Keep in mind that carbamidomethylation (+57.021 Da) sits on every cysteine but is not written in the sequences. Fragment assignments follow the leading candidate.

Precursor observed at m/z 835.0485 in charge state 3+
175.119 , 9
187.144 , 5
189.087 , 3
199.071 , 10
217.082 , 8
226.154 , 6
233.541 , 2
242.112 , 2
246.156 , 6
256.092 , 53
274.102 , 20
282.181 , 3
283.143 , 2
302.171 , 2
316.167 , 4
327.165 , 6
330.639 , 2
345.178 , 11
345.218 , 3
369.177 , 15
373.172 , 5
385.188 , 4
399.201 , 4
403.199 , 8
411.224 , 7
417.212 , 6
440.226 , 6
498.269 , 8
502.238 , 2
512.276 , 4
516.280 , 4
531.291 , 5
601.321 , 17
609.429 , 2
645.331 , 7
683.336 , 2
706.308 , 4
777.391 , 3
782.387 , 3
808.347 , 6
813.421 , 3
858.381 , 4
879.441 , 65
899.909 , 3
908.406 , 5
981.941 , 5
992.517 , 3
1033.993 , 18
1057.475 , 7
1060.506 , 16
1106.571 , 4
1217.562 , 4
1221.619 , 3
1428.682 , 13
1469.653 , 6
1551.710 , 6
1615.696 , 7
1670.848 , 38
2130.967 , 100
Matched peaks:
- y1 +R, 175.119
- y2 +A, 246.156
- y3 +V, 345.218
- y5 +GE, 531.291
- y6 +N, 645.331
- y7 +H, 782.387
- y8 +P, 879.441
- y8^2+, 440.226
- y9 +L, 992.517
- y10 +N, 1106.571
- y14, 1615.696
- y14^2+, 808.347
- y16^2+ +TV, 908.406
- y17^2+ +F, 981.941
- y19 +PA, 2130.967
- b2 +DT, 217.082
- b3 +G, 274.102
- b4 +V, 373.172
- y19-NH3^2+, 1057.475
- b2-H2O, 199.071
- b3-H2O, 256.092
- a2, 189.087
- a4, 345.178
- int PAF, 316.167
- int PAFT, 417.212
- int PAFTV, 516.280
Proposed peptide: DTGVPAFTVM[Oxidation]SCDNLPHNGEVAR
P(correct): 0.99
Not ruled out: none in contention
Mods: oxidation on M10 | Error: -1.2 ppm | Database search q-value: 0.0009 | Measured neutral mass: 2502.124 Da | Order taken from the database: D1-T2, P5-A6, T8-V9, M10-D13, G19-E20

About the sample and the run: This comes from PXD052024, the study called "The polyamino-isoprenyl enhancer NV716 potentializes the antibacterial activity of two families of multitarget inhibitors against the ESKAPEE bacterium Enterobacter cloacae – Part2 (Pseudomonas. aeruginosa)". The sample derives from Pseudomonas aeruginosa BWHPSA046. Recorded for this sample: strain: PAO1; material: total cell lysate; extract: streptavidin enrichment of desthiobiotin-clicked proteins. The proteins underwent trypsin digestion. Spectra were acquired on Q Exactive Plus. Fragment m/z values are singly charged equivalents where a charge could be assigned, and as recorded otherwise.